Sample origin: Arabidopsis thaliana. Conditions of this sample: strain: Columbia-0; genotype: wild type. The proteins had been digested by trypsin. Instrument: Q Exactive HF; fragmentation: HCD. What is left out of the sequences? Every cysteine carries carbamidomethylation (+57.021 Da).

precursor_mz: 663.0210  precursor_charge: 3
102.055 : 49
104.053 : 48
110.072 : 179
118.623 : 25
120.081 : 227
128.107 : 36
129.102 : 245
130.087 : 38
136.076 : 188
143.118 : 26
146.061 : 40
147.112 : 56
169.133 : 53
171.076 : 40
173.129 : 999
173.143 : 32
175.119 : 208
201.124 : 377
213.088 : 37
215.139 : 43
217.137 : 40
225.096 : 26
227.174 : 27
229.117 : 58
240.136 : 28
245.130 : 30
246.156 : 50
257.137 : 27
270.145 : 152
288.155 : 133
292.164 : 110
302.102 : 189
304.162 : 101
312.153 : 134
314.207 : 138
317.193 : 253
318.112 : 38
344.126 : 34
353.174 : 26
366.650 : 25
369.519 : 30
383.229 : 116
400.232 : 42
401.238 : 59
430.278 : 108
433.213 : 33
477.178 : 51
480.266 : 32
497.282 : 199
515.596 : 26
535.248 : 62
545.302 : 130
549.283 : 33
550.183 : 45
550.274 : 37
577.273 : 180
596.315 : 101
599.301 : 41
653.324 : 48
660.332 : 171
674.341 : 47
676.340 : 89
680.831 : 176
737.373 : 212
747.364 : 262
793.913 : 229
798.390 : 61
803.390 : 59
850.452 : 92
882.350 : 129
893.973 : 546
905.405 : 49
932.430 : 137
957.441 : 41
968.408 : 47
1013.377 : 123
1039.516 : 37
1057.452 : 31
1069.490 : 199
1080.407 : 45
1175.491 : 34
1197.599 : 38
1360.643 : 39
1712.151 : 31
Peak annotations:
| m/z | ion |
|---|---|
| 175.119 | y1 |
| 304.162 | y2 |
| 433.213 | y3 |
| 674.341 | y6 |
| 803.390 | y7 |
| 932.430 | y8 |
| 1069.490 | y9 |
| 535.248 | y9++ |
| 1197.599 | y10 |
| 599.301 | y10++ |
| 1360.643 | y11 |
| 680.831 | y11++ |
| 737.373 | y12++ |
| 793.913 | y13++ |
| 850.452 | y14++ |
| 893.973 | y15++ |
| 596.315 | y15+++ |
| 201.124 | b2 |
| 288.155 | b3 |
| 401.238 | b4 |
| 270.145 | b3-H2O |
| 383.229 | b4-H2O |
| 173.129 | a2 |
| 227.174 | internal-LL |
| 292.164 | internal-YK |
| 314.207 | internal-ISL |
| 102.055 | Imm-E |
| 110.072 | Imm-H |
| 136.076 | Imm-Y |
Potential peptides:
* SISLLLYKHEEGAIEER (confidence 60%)
* SISLLIYKHEEGAIEER (confidence 35%)
These differ only by I and L, which have the same mass.
Measured neutral mass: 1986.041 Da